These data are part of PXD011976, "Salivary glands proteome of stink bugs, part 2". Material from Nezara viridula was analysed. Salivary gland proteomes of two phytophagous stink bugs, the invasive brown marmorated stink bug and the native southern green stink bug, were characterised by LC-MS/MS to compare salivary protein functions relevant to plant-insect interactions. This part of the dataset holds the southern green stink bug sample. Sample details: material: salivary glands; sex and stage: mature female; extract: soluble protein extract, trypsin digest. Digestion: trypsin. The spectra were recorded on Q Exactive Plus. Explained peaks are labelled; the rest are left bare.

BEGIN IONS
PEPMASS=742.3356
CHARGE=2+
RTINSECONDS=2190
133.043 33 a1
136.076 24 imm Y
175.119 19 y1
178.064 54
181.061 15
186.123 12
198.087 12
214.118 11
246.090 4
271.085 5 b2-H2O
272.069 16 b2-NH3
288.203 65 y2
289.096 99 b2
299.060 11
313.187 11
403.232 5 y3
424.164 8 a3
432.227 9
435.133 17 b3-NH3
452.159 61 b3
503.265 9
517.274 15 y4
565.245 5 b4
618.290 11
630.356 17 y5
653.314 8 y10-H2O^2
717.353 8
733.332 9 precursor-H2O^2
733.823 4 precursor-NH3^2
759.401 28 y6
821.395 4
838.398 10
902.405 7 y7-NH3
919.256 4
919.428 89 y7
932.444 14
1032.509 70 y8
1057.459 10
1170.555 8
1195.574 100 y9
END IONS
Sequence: C[Carbamidomethyl]QYLC[Carbamidomethyl]ELNDLR (prob. 0.99)
Mods: carbamidomethylation on C1 and carbamidomethylation on C5 | Theoretical neutral mass: 1482.6595 Da | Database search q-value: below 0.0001 | Protein match: Myosin heavy chain (NEZAVI_LOCUS9245, A0A9P0HDG2) | Protein's organism: Nezara viridula | Observed mass: 1482.657 Da